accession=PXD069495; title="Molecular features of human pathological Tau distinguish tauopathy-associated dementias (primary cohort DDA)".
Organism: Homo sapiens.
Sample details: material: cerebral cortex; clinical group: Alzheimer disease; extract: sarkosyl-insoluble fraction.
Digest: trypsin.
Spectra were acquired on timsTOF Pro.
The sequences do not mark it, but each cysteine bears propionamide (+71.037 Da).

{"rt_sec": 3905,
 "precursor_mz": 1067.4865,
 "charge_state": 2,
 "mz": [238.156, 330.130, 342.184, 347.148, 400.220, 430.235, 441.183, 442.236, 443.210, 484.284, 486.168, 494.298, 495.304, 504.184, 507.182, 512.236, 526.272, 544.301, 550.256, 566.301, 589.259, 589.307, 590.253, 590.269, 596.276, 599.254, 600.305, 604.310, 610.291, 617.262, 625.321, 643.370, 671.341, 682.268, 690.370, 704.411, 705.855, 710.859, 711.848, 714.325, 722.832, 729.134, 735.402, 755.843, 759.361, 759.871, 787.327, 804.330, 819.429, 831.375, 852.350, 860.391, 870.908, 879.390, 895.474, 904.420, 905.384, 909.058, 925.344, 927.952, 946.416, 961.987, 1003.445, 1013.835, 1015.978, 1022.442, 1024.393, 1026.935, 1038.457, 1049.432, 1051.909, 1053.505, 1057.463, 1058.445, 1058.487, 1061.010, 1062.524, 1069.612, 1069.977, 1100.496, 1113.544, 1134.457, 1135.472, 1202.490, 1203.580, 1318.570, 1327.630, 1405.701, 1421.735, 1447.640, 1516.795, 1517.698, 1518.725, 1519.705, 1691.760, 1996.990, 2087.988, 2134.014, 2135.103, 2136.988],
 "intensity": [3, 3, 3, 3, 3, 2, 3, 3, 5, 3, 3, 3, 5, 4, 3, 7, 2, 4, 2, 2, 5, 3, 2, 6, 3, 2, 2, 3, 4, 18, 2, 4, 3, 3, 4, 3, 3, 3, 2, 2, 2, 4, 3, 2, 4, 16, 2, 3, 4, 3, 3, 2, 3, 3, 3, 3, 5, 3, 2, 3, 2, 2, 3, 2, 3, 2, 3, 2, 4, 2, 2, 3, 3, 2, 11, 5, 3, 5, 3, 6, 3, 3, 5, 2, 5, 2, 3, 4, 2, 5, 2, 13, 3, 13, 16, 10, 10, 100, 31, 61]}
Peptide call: AEELCPGYSNPNYMYLAK
Confidence in the match: probable, 90%
Modified residues: only the fixed ones
Chemical formula: C95H140N22O30S2
Calculated mass: 2132.9547 Da
Precursor error: +1.7 ppm
Intensity explained: 14%
Backbone bonds with an ion: 6 of 17
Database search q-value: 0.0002
From protein: Regulator of microtubule dynamics protein 2 (RMDN2, Q96LZ7)
Organism: Homo sapiens
Precursor neutral mass: 2132.958 Da
Peak assignments:
- 617.262: b5
- 1691.760: y14
- 1517.698: y13
- 1058.487: parent-18^2
- 1135.472: b10
- 443.210: b4
- 759.361: y13^2
- 494.298: y4
- 330.130: b3
- 1113.544: y9
- 599.254: b5-18